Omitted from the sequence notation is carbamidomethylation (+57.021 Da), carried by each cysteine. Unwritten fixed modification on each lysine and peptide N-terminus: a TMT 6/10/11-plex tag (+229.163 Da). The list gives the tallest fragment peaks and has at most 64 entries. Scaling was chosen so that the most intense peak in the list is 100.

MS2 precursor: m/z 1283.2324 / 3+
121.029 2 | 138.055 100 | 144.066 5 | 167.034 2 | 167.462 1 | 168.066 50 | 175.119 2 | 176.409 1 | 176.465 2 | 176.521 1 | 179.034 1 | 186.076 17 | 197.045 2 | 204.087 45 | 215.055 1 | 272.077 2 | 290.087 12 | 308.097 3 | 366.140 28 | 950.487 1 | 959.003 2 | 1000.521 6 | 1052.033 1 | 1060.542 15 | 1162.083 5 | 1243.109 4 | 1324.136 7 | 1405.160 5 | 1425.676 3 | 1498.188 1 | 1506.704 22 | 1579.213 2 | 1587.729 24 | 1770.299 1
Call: no peptide assigned
Observed mass: 3846.675 Da

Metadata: The sample was obtained from Mus musculus. Sample details: strain: NOD; fraction: HiRIEF fraction 02. Digestion: trypsin. Fragmentation was carried out by HCD, with Q Exactive HF as the instrument.